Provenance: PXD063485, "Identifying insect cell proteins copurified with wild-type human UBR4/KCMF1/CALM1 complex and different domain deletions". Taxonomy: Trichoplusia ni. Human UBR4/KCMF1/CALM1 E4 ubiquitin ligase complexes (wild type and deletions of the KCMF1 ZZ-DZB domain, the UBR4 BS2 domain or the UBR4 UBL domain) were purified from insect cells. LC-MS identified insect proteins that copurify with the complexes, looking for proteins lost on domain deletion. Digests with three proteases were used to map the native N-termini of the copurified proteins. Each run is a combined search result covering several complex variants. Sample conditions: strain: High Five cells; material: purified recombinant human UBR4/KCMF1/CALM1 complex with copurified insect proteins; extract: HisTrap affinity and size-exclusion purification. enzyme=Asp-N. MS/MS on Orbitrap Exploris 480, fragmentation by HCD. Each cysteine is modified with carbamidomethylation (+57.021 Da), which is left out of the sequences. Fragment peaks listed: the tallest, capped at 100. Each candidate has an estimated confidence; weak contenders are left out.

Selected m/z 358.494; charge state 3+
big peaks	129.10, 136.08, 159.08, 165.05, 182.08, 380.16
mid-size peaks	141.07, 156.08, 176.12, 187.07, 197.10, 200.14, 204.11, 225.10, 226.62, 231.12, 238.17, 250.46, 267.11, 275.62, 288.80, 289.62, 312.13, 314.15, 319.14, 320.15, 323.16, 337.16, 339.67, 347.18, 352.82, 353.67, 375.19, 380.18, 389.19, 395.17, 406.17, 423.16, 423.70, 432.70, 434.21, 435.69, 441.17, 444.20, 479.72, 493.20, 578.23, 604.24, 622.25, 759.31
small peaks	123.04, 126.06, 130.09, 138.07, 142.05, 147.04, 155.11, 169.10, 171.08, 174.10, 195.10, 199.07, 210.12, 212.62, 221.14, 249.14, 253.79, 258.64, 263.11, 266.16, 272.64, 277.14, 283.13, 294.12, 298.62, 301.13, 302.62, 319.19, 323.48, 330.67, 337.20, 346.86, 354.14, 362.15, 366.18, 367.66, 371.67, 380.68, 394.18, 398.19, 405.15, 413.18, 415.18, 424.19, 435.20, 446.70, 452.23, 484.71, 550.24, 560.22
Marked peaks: 182.08: y1 +Y | 319.14: y2 +H | 406.17: y3 +S | 493.20: y4 +S | 622.25: y5 +E | 759.31: y6 +H | 380.16: y6^2+ | 444.20: y7^2+ +K | 479.72: y8^2+ +A | 320.15: y8^3+ | 187.07: b2 +DA | 452.23: b4 +KH | 226.62: b4^2+ | 446.70: b8^2+ | 301.13: y2-18 | 604.24: y5-18 | 302.62: y5-18^2+ | 435.69: y7-17^2+ | 434.21: b4-18 | 435.20: b4-17 | 159.08: a2 | 352.82: prec-17^3+ | 197.10: internal SH-28 | 200.14: internal AK | 225.10: internal SH | 238.17: internal KH-28 | 266.16: internal KH | 267.11: internal HE | 294.12: internal SSH-18 | 312.13: internal SSH | 337.20: internal AKH | 354.14: internal HES | 441.17: internal HESS | 136.08: Y immonium
Match: DAKHESSHY - almost certain, 99%
Mods: none
Calculated monoisotopic mass: 1072.4574 Da
Explained intensity: 53%
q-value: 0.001
Protein: Talin-1 isoform X1 (LOC113499982, A0A7E5W6Y1)
Order not shown by the fragments: none